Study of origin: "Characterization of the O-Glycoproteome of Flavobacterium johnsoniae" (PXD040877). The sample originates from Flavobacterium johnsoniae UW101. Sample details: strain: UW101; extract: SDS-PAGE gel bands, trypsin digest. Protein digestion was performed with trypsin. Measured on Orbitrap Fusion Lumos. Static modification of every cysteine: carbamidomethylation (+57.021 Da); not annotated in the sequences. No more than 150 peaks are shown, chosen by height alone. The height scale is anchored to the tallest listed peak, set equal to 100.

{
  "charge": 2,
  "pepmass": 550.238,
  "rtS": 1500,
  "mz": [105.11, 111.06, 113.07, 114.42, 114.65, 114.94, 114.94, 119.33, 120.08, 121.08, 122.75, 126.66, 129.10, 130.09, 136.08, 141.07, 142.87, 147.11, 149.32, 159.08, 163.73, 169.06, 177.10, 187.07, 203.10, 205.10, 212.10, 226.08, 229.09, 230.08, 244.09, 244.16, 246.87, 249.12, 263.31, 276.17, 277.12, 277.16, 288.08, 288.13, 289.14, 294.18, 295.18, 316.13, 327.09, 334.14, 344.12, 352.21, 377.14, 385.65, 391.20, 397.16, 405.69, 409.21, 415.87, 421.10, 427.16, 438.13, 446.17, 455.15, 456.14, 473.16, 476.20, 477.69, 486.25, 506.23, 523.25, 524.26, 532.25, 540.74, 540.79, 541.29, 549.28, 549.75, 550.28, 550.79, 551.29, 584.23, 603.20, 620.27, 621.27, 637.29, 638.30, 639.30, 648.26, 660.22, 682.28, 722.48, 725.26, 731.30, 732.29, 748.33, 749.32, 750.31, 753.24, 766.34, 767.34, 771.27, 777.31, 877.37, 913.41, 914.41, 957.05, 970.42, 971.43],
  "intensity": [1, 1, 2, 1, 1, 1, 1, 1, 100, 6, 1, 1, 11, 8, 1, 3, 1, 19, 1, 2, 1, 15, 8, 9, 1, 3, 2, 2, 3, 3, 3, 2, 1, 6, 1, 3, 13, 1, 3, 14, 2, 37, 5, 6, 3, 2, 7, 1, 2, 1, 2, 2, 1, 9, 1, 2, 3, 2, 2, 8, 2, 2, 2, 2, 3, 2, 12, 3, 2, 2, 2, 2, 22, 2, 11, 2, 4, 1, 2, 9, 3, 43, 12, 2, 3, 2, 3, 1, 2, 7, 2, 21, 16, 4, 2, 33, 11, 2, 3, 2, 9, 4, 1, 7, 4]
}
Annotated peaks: 147.11 (y1) | 294.18 (y2) | 409.21 (y3) | 523.25 (y4) | 637.29 (y5) | 766.34 (y6) | 913.41 (y7) | 970.42 (y8) | 187.07 (b2) | 334.14 (b3) | 129.10 (y1-H2O) | 130.09 (y1-NH3) | 276.17 (y2-H2O) | 277.16 (y2-NH3) | 391.20 (y3-H2O) | 506.23 (y4-NH3) | 620.27 (y5-NH3) | 748.33 (y6-H2O) | 169.06 (b2-H2O) | 316.13 (b3-H2O) | 159.08 (a2) | 177.10 (int GF-CO) | 205.10 (int GF) | 226.08 (int EN-H2O) | 229.09 (int NN) | 230.08 (int ND) | 244.09 (int EN) | 249.12 (int FE-CO) | 277.12 (int FE) | 344.12 (int NND) | 377.14 (int NDF) | 473.16 (int ENND) | 120.08 (immonium F) | 121.08 (immonium F M+1) | 295.18 (y2 M+1) | 524.26 (y4 M+1) | 621.27 (y5-NH3 M+1) | 638.30 (y5 M+1) | 639.30 (y5 M+2) | 767.34 (y6 M+1) | 914.41 (y7 M+1) | 971.43 (y8 M+1)
Top hit: EGFENNDFK (99%)
Matched intensity: 72%
Cleavages seen: 8 of 8
Protein: Phospholipase/Carboxylesterase (Fjoh_2447, A5FH45)
Position in protein: 147-155
Protein's organism: Flavobacterium johnsoniae
Residues the ladder does not order: none